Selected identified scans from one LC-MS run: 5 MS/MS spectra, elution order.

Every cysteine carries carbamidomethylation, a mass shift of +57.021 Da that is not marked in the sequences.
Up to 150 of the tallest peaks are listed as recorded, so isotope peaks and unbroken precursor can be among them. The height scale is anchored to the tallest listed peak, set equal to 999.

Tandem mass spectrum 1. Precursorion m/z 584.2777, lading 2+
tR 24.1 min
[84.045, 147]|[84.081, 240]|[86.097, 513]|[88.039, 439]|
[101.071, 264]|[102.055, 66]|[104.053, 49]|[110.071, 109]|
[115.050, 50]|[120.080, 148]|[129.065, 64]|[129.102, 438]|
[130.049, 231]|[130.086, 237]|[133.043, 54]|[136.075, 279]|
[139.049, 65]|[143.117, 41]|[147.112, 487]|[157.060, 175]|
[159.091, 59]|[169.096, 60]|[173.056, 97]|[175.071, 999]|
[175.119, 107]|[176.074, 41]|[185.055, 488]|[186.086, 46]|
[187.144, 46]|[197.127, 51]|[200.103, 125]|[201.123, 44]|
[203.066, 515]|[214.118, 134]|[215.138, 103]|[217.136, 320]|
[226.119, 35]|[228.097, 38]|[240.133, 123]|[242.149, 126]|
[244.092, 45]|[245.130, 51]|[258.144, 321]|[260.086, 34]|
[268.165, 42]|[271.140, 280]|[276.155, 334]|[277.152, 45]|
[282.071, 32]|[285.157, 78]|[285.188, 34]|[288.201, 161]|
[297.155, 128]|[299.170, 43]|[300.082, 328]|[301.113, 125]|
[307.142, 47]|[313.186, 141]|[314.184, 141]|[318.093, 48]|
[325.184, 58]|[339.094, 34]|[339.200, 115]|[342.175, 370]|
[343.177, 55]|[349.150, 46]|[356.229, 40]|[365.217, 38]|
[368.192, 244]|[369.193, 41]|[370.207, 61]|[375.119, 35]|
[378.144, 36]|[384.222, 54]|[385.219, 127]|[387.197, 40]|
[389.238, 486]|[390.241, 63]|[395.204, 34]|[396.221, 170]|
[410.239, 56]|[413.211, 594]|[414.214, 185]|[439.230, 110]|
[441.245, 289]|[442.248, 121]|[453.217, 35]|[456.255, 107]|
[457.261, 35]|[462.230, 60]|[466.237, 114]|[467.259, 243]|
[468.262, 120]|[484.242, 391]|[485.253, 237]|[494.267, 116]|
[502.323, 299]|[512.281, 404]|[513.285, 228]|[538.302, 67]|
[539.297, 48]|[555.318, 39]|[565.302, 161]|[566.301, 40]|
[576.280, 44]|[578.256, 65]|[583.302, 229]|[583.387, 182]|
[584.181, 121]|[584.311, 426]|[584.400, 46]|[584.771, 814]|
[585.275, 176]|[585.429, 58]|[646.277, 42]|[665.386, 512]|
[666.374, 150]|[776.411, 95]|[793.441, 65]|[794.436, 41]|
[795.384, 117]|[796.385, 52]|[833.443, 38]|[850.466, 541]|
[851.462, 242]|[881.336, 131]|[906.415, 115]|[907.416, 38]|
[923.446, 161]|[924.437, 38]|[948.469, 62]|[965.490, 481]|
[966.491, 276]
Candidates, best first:
  DSDGQYLLEK [0.99]
Backbone bonds with an ion: 8 of 9
Annotated peaks: 84.045 [imm(E-H2O)] | 84.081 [imm(K-NH3)] | 86.097 [imm(L/I)] | 88.039 [a1] | 101.071 [imm(Q)] | 102.055 [imm(E)] | 129.102 [y1-H2O] | 130.086 [y1-NH3] | 136.075 [imm(Y)] | 147.112 [y1] | 173.056 [int(DG)] | 175.071 [a2] | 176.074 [a2 iso1] | 185.055 [b2-H2O] | 186.086 [int(GQ)] | 203.066 [b2] | 258.144 [y2-H2O] | 260.086 [int(SDG)] | 276.155 [y2] | 277.152 [int(YL)] | 300.082 [b3-H2O] | 301.113 [int(DGQ)] | 318.093 [b3] | 349.150 [int(GQY)] | 389.238 [y3] | 390.241 [int(YLL)] | 462.230 [int(GQYL)] | 502.323 [y4] | 665.386 [y5] | 776.411 [y6-NH3] | 793.441 [y6] | 833.443 [y7-NH3] | 850.466 [y7] | 851.462 [y7 iso1] | 948.469 [y8-NH3] | 965.490 [y8] | 966.491 [y8 iso1]

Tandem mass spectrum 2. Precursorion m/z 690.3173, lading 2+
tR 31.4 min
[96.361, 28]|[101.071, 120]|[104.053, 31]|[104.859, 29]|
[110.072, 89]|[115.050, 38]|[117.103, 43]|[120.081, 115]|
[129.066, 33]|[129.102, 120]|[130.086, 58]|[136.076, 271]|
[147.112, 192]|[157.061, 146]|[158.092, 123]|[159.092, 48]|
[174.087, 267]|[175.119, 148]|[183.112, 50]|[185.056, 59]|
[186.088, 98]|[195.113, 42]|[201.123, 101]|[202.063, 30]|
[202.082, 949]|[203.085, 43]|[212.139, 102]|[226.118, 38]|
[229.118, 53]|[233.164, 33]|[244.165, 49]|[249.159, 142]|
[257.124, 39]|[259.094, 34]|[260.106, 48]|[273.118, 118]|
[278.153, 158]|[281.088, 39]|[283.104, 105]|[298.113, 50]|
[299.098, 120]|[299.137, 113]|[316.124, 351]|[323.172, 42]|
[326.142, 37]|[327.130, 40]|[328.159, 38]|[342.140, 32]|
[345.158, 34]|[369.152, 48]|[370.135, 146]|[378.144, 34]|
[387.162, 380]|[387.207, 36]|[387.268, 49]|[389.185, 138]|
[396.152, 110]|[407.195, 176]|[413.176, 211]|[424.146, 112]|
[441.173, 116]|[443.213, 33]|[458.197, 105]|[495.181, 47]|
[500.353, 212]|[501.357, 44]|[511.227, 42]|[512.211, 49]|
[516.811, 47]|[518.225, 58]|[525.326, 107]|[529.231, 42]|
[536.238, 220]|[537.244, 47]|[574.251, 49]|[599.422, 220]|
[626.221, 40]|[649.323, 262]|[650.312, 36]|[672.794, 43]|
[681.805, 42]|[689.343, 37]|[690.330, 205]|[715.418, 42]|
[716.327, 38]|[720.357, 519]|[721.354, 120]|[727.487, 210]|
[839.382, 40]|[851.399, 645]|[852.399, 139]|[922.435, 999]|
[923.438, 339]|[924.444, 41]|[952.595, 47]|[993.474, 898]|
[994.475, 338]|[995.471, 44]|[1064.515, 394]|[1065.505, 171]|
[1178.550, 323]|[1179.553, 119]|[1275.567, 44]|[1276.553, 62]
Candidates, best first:
  NSNAAAMAIEEMK [0.99]
Backbone bonds with an ion: 11 of 12
Annotated peaks: 104.053 [imm(M)] | 129.102 [y1-H2O] | 130.086 [y1-NH3] | 147.112 [y1] | 158.092 [int(NA-CO)] | 174.087 [a2] | 185.056 [b2-NH3] | 186.088 [int(NA)] | 202.082 [b2] | 203.085 [int(AM)] | 257.124 [int(NAA)] | 259.094 [int(EE)] | 273.118 [int(SNA)] | 278.153 [y2] | 298.113 [b3-H2O] | 299.098 [b3-NH3] | 316.124 [b3] | 328.159 [int(NAAA)] | 345.158 [int(AAAM)] | 369.152 [b4-H2O] | 370.135 [b4-NH3] | 387.162 [b4] | 387.207 [int(AMAI)] | 389.185 [y3-H2O] | 407.195 [y3] | 441.173 [b5-NH3] | 443.213 [int(AIEE)] | 458.197 [b5] | 511.227 [b6-H2O] | 512.211 [b6-NH3] | 518.225 [y4-H2O] | 529.231 [b6] | 536.238 [y4] | 537.244 [y4 iso1] | 649.323 [y5] | 681.805 [prec-NH3++] | 720.357 [y6] | 721.354 [y6 iso1] | 851.399 [y7] | 852.399 [y7 iso1] | 922.435 [y8] | 923.438 [y8 iso1] | 924.444 [y8 iso2] | 993.474 [y9] | 994.475 [y9 iso1] | 995.471 [y9 iso2] | 1064.515 [y10] | 1178.550 [y11] | 1179.553 [y11 iso1]

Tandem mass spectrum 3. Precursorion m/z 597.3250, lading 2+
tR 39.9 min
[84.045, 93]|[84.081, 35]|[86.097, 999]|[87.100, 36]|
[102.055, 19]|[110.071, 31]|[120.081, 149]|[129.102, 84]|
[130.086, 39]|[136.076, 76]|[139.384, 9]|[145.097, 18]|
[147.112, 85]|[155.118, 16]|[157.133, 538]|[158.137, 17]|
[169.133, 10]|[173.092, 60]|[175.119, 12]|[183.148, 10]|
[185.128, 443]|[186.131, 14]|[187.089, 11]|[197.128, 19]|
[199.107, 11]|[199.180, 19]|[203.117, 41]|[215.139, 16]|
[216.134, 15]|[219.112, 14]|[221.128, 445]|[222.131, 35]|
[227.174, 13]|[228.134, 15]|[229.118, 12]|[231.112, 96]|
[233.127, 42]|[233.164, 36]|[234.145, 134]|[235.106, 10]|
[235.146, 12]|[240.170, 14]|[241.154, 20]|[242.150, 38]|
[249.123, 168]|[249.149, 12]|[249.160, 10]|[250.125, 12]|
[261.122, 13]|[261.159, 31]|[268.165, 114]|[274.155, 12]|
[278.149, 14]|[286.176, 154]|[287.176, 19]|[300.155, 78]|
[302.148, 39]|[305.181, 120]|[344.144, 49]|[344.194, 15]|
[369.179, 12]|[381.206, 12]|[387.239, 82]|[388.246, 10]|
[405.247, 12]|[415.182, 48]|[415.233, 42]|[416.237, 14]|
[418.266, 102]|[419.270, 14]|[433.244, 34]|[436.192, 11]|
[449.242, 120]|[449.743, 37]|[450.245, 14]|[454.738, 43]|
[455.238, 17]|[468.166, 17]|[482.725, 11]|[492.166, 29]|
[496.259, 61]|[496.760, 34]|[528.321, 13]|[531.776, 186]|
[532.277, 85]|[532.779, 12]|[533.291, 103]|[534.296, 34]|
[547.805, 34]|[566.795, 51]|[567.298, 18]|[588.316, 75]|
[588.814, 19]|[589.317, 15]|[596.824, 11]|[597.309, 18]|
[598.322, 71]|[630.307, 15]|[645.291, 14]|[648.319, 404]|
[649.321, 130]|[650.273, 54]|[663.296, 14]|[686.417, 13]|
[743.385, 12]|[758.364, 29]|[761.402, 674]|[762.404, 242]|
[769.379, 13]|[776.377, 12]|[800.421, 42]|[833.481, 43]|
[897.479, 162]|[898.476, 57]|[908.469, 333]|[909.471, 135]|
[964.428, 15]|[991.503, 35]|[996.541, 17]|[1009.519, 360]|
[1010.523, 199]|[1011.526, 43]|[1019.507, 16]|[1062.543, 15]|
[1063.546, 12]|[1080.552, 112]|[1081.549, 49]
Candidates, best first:
  LATFIDDLASK [0.99]
Backbone bonds with an ion: 10 of 10
Annotated peaks: 84.081 [imm(K-NH3)] | 86.097 [imm(L/I)] | 87.100 [imm(L/I) iso1] | 120.081 [imm(F)] | 129.102 [y1-H2O] | 130.086 [y1-NH3] | 145.097 [int(AT-CO)] | 147.112 [y1] | 157.133 [a2] | 158.137 [a2 iso1] | 173.092 [int(AT)] | 185.128 [b2] | 186.131 [b2 iso1] | 216.134 [y2-H2O] | 221.128 [int(TF-CO)] | 222.131 [int(TF-CO) iso1] | 229.118 [int(ID)] | 231.112 [int(TF-H2O)] | 233.164 [int(FI-CO)] | 234.145 [y2] | 235.146 [y2 iso1] | 249.123 [int(TF)] | 250.125 [int(TF) iso1] | 261.159 [int(FI)] | 268.165 [b3-H2O] | 286.176 [b3] | 287.176 [b3 iso1] | 300.155 [int(DLA)] | 305.181 [y3] | 344.144 [int(IDD)] | 381.206 [y7++] | 405.247 [a4] | 415.182 [int(DDLA)] | 415.233 [b4-H2O] | 416.237 [b4-H2O iso1] | 418.266 [y4] | 419.270 [y4 iso1] | 433.244 [b4] | 454.738 [y8++] | 455.238 [y8++ iso1] | 496.259 [y9-H2O++] | 496.760 [y9-H2O++ iso1] | 528.321 [b5-H2O] | 531.776 [y10-H2O++] | 532.277 [y10-H2O++ iso1] | 532.779 [y10-H2O++ iso2] | 533.291 [y5] | 534.296 [y5 iso1] | 588.316 [prec-H2O++] | 588.814 [prec-H2O++ iso1] | 589.317 [prec-H2O++ iso2] | 630.307 [y6-H2O] | 648.319 [y6] | 649.321 [y6 iso1] | 743.385 [y7-H2O] | 758.364 [b7-H2O] | 761.402 [y7] | 762.404 [y7 iso1] | 776.377 [b7] | 908.469 [y8] | 909.471 [y8 iso1] | 991.503 [y9-H2O] | 1009.519 [y9] | 1010.523 [y9 iso1] | 1011.526 [y9 iso2] | 1062.543 [y10-H2O] | 1063.546 [y10-H2O iso1] | 1080.552 [y10] | 1081.549 [y10 iso1]

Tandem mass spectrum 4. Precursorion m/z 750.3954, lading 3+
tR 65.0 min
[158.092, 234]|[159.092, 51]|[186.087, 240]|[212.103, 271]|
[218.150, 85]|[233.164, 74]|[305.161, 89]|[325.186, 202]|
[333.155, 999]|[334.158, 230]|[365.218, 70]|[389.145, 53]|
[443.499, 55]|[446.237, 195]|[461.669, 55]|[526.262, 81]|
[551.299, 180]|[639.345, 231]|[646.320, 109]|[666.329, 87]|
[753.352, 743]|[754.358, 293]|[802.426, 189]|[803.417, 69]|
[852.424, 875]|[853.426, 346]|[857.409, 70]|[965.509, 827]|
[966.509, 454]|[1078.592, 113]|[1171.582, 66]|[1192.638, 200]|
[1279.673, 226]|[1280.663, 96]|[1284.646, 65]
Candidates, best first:
  NAFIAEPNLSNLLVSDWFAK [0.99]
Backbone bonds with an ion: 15 of 19
Annotated peaks: 158.092 [a2] | 159.092 [imm(W)] | 186.087 [b2] | 212.103 [int(PN)] | 218.150 [y2] | 305.161 [a3] | 325.186 [int(PNL)] | 333.155 [b3] | 334.158 [int(WF)] | 365.218 [y3] | 389.145 [int(SDW)] | 446.237 [b4] | 526.262 [int(PNLSN)] | 551.299 [y4] | 639.345 [int(PNLSNL)] | 646.320 [b6] | 666.329 [y5] | 753.352 [y6] | 754.358 [y6 iso1] | 802.426 [y14++] | 852.424 [y7] | 853.426 [y7 iso1] | 857.409 [b8] | 965.509 [y8] | 966.509 [y8 iso1] | 1078.592 [y9] | 1171.582 [b11] | 1192.638 [y10] | 1279.673 [y11] | 1284.646 [b12]

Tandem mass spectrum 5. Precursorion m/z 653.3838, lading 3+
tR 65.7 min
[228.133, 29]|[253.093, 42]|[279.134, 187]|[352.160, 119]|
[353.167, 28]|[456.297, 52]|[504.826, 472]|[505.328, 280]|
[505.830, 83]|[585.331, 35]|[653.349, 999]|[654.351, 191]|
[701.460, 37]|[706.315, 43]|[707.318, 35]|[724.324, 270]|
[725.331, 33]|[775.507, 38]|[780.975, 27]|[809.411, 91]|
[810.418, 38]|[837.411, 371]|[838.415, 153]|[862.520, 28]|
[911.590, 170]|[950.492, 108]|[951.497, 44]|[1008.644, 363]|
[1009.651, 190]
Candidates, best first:
  DHVLDSGILPPLLQLLSK [0.90]
Backbone bonds with an ion: 7 of 17
Annotated peaks: 253.093 [b2] | 352.160 [b3] | 353.167 [b3 iso1] | 456.297 [y8++] | 504.826 [y9++] | 505.328 [y9++ iso1] | 505.830 [y9++ iso2] | 701.460 [y6] | 706.315 [b7-H2O] | 707.318 [b7-H2O iso1] | 724.324 [b7] | 725.331 [b7 iso1] | 809.411 [a8] | 810.418 [a8 iso1] | 837.411 [b8] | 838.415 [b8 iso1] | 911.590 [y8] | 950.492 [b9] | 951.497 [b9 iso1] | 1008.644 [y9] | 1009.651 [y9 iso1]

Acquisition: Salivary glands of four mature females per species dissected, sonicated in extraction buffer, centrifuged; reduced, alkylated, 2D Clean-Up Kit, in-solution trypsin digestion; nanoLC-ESI Q Exactive Plus, positive mode. The sample: material: salivary glands (mature females); extract: soluble protein, trypsin digest. The protein sample was treated with trypsin for digestion. MS/MS acquired on Q Exactive Plus.